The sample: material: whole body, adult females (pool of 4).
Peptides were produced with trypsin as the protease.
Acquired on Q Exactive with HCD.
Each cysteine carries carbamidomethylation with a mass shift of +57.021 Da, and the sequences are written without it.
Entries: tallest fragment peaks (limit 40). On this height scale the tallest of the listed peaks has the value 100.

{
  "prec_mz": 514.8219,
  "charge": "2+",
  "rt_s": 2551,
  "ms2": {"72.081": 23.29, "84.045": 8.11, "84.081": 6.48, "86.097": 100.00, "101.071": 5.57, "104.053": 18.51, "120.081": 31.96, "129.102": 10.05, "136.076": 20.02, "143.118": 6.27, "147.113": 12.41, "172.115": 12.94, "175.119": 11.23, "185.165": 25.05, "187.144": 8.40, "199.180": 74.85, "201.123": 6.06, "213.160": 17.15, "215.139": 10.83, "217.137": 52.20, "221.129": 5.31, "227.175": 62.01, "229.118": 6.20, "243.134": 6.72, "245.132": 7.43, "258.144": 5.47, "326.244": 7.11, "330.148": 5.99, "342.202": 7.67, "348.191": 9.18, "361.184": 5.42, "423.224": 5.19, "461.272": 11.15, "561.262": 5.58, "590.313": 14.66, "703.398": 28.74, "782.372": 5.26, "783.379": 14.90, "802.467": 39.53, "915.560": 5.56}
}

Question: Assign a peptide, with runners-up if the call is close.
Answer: ILVLEINSK 0.99

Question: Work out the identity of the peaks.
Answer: immonium L/I (86.097) | a2 (199.180) | b2 (227.175) | y7 (802.467) | y6 (703.398) | internal LV-28 (185.165) | immonium V (72.081) | internal LV (213.160) | y5 (590.313) | y1 (147.113) | y4 (461.272) | internal LE-28 (215.139) | y1-18 (129.102) | y3 (348.191) | immonium E-18 (84.045) | internal VLE (342.202) | b3 (326.244) | internal LE (243.134) | immonium K-17 (84.081)